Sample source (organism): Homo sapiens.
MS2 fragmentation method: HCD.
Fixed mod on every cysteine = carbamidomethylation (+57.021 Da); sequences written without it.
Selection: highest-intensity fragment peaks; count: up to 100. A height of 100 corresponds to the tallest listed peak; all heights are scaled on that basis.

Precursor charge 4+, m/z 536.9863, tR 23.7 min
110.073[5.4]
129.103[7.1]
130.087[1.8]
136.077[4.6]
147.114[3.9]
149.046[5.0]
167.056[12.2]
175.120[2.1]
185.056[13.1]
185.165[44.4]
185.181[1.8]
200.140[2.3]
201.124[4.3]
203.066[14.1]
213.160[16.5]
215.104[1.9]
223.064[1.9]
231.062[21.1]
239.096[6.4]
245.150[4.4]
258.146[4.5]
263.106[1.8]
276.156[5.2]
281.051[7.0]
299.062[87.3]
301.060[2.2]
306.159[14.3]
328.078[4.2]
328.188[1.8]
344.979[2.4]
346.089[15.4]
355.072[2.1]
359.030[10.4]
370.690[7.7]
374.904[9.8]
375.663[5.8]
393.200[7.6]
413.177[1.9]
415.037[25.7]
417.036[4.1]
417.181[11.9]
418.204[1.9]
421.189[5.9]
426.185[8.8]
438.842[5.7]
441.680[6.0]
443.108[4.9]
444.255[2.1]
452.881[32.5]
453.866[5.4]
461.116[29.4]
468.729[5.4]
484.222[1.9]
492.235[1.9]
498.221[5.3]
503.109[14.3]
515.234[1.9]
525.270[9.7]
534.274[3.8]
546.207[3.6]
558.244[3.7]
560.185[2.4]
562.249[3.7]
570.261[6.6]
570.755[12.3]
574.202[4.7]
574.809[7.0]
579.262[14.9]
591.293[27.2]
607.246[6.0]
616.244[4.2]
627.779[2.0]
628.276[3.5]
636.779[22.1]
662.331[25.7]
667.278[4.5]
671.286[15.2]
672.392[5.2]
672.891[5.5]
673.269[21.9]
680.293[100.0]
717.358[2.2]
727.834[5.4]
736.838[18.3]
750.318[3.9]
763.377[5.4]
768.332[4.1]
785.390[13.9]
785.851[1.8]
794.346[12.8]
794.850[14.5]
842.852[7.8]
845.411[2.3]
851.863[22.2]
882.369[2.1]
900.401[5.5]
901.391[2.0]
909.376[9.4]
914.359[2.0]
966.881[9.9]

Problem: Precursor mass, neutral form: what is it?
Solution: Evaluating 4 × (m/z − 1.00728) gives 2143.916 Da.

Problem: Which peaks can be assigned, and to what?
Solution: {"110.073": "imm H", "129.103": "y1-H2O", "130.087": "y1-NH3", "147.114": "y1", "185.056": "SD-H2O internal", "185.165": "a2", "201.124": "IS internal", "203.066": "SD internal", "213.160": "b2", "215.104": "VD internal", "231.062": "DD internal", "258.146": "y2-H2O", "276.156": "y2", "328.188": "b3", "346.089": "DDD internal", "393.200": "y6++", "453.866": "y11+++", "461.116": "DDDD internal", "492.235": "y4", "515.234": "y8++", "558.244": "b5", "570.261": "y9-H2O++", "570.755": "y9-NH3++", "579.262": "y9++", "627.779": "y10-H2O++", "636.779": "y10++", "671.286": "y11-H2O++", "673.269": "b6", "680.293": "y11++", "727.834": "y12-H2O++", "736.838": "y12++", "768.332": "b7-H2O", "785.390": "y6", "794.346": "y13++", "794.850": "y13++ M+1", "842.852": "y14-H2O++", "851.863": "y14++", "909.376": "y15++", "966.881": "y16++"}

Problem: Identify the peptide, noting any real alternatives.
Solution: LVDDDDISDQEDHRSEEK (0.99)